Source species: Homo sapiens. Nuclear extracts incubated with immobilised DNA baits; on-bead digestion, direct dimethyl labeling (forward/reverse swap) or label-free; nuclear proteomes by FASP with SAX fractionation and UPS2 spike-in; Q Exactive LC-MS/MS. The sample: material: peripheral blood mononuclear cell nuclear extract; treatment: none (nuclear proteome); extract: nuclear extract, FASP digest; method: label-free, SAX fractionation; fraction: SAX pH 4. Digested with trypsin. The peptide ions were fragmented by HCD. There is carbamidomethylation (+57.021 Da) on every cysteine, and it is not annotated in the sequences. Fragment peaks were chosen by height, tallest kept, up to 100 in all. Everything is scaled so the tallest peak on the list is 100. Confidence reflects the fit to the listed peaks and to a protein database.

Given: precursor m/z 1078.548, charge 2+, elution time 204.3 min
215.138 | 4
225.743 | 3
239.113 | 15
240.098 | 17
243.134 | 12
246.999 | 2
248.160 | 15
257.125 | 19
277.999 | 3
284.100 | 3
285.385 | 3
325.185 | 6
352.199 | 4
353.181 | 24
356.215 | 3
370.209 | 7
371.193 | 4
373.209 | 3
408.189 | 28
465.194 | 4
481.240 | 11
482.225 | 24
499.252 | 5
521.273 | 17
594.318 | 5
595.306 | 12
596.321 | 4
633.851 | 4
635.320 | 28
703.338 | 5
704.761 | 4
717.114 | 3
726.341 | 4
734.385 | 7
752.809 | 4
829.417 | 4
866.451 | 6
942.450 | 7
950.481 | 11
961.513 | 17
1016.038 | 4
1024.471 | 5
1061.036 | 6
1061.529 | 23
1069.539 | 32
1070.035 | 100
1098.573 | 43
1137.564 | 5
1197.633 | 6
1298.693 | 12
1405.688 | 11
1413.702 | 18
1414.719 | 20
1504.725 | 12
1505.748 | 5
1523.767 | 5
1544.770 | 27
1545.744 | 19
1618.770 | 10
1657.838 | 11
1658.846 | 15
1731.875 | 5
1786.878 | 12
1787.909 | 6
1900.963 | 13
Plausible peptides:
  QQLELMDTVHNLVNLCTK, 0.99
Modified residues: only the fixed ones; Formula: C91H154N26O30S2; Bonds covered: 14 of 17; Species: Homo sapiens
Assigned peaks: 248.160 -> y2, 408.189 -> y3, 521.273 -> y4, 635.320 -> y5, 734.385 -> y6, 961.513 -> y8, 1098.573 -> y9, 1197.633 -> y10, 1298.693 -> y11, 1413.702 -> y12, 1544.770 -> y13, 1657.838 -> y14, 829.417 -> y14 2+, 1786.878 -> y15, 950.481 -> y16 2+, 257.125 -> b2, 370.209 -> b3, 499.252 -> b4, 239.113 -> b2-H2O, 240.098 -> b2-NH3, 352.199 -> b3-H2O, 353.181 -> b3-NH3, 481.240 -> b4-H2O, 482.225 -> b4-NH3, 594.318 -> b5-H2O, 595.306 -> b5-NH3, 726.341 -> b6-NH3, 1405.688 -> b12-NH3, 703.338 -> b12-NH3 2+, 1504.725 -> b13-NH3, 1618.770 -> b14-NH3, 1731.875 -> b15-NH3, 866.451 -> b15-NH3 2+, 1069.539 -> p-H2O 2+, 1070.035 -> p-NH3 2+, 215.138 -> int. LE-CO, 243.134 -> int. LE, 356.215 -> int. LEL, 371.193 -> int. QLE, 1658.846 -> y14 M+1